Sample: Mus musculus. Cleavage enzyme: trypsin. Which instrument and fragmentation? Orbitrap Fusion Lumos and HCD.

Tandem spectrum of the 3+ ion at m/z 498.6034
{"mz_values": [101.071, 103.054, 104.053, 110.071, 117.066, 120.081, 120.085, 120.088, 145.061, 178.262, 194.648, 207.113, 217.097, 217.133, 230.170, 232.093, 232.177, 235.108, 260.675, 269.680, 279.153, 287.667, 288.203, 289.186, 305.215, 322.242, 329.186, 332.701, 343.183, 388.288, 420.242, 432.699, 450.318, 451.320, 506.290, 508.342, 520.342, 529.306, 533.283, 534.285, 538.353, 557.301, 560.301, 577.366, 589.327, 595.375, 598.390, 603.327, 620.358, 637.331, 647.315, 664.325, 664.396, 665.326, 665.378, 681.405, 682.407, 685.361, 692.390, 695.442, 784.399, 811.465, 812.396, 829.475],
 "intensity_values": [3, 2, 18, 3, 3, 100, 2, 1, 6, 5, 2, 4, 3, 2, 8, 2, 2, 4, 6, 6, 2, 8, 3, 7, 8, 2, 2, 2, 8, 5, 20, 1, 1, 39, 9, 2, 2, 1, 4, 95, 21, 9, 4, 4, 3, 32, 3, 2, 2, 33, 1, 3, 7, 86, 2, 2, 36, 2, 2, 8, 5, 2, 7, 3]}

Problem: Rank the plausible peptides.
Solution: [TMTpro]-DNMFSGSK[TMTpro]
How sure: very strong

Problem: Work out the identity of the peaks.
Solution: 120.081 immonium F | 534.285 b2 | 665.326 b3 | 451.320 y1 | 682.407 y4 | 637.331 a3 | 595.375 y3 | 538.353 y2 | 420.242 b1 | 104.053 immonium M | 506.290 a2 | 305.215 tag ion | 812.396 b4 | 289.186 y3-H2O²⁺ | 664.396 y4-H2O | 145.061 internal-SG | 260.675 y2-H2O²⁺ | 269.680 y2²⁺ | 784.399 a4 | 235.108 internal-FS | 577.366 y3-H2O | 207.113 internal-FS-CO | 117.066 internal-SG-CO | 829.475 y5 | 217.097 internal-FS-H2O | 332.701 y4-H2O²⁺ | 232.093 internal-SGS | 811.465 y5-H2O | 520.342 y2-H2O | 665.378 y4-NH3 | 647.315 b3-H2O

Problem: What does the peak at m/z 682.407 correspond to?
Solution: m/z 682.407 is y4: the last 4 residues (SGSK), charge 1+.

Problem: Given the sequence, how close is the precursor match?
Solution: Compared with the calculated m/z (498.6020), the error amounts to +2.8 ppm.